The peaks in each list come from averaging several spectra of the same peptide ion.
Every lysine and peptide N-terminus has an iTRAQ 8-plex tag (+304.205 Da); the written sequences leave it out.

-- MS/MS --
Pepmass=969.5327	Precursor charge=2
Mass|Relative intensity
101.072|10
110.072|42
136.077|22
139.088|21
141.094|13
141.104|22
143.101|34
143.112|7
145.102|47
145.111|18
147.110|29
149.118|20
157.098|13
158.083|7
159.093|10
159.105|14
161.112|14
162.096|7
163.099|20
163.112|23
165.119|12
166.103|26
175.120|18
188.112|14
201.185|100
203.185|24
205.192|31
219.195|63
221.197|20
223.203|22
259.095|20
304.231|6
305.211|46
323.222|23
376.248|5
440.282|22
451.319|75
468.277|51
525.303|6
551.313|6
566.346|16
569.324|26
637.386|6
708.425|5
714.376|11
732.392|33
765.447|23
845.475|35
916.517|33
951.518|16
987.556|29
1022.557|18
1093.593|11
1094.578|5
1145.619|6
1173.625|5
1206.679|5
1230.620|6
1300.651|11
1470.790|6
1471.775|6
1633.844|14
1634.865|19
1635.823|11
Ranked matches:
* YTYLAAWGAADK (prob. 0.99)
Elemental formula: C77[13C]14H136N20[15N]2O24
Bonds covered: 11 of 11
Source protein: Thiosulfate-binding protein (cysP, P16700)
Protein's organism: Escherichia coli
Residues whose order the peaks leave open: none
Identified fragments:
  136.077 Y immonium
  159.093 W immonium
  305.211 intact tag
  440.282 a1
  451.319 y1
  468.277 b1
  551.313 b2-H2O
  566.346 y2
  569.324 b2
  637.386 y3
  708.425 y4
  714.376 b3-H2O
  732.392 b3
  765.447 y5
  845.475 b4
  916.517 b5
  951.518 y6
  987.556 b6
  1022.557 y7
  1093.593 y8
  1094.578 y8 isotope
  1145.619 a7
  1173.625 b7
  1206.679 y9
  1470.790 y11
  1471.775 y11 isotope

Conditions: Species: Escherichia coli. The technique used to fragment the peptides was HCD.